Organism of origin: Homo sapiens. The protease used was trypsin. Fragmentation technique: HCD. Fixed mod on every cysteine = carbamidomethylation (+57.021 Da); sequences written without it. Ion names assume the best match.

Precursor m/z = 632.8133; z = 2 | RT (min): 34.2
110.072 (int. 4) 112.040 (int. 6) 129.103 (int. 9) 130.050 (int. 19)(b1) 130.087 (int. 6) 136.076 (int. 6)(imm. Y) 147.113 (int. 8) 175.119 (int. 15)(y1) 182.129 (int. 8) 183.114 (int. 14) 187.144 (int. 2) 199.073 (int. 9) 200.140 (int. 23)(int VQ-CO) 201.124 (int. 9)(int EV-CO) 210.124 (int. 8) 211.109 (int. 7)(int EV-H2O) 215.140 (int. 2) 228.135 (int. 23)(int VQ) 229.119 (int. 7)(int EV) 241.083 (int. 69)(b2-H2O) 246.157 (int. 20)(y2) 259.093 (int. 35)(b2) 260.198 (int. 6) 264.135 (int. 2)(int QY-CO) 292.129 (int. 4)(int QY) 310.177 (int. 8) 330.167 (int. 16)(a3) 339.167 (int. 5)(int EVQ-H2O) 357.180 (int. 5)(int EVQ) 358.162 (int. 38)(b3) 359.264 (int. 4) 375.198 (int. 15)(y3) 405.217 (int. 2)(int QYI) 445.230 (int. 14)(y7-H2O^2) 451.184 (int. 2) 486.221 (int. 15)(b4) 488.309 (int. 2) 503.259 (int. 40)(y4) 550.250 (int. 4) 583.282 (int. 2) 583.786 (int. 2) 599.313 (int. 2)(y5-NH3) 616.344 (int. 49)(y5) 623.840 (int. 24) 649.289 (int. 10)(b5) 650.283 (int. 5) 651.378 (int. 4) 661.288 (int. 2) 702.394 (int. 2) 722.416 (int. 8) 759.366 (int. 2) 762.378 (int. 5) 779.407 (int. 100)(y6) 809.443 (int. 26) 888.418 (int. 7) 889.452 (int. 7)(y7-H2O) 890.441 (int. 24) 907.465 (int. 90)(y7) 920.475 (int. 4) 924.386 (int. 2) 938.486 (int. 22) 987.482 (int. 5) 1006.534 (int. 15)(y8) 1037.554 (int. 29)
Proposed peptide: (ac)-SEVQYIQEAR
Estimated probability: 99%
Modified residues: acetylation on the N-terminus
Calculated monoisotopic mass: 1263.6095 Da
Cleavages seen: 9 of 9
Protein match: Tuftelin (TUFT1, Q9NNX1)
Precursor neutral mass: 1263.612 Da